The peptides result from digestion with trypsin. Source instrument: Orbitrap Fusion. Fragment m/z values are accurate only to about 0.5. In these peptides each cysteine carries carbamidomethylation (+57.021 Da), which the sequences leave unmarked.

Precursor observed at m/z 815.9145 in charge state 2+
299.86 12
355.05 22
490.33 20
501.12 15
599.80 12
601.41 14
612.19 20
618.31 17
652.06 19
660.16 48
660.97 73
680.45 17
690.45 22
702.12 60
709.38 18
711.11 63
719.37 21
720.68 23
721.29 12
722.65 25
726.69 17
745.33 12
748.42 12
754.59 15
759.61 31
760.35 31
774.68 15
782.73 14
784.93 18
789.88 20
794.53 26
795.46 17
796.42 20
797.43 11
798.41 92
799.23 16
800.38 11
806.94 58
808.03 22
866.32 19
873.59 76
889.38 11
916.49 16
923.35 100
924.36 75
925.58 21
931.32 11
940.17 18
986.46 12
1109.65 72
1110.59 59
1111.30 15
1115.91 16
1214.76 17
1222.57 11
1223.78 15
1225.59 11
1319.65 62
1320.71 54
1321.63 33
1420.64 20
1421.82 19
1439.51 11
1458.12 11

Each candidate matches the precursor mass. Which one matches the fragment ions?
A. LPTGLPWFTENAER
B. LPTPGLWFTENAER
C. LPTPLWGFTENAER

LPTPLWGFTENAER, option C. b and y ions matched to peaks: 8 for A, 10 for B and 12 for C.

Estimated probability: 0.99
Peak labels:
m/z 923.35: y8
m/z 924.36: y8 13C
m/z 1109.65: y9
m/z 711.11: y12++
m/z 1319.65: y11
m/z 1110.59: y9 13C
m/z 806.94: parent-H2O++
m/z 1320.71: y11 13C
m/z 660.16: y11++
m/z 759.61: y13++
m/z 690.45: b6-H2O
m/z 719.37: y6
m/z 1420.64: y12
m/z 1421.82: y12 13C
m/z 866.32: y7
m/z 680.45: a6
m/z 618.31: y5
m/z 1222.57: y10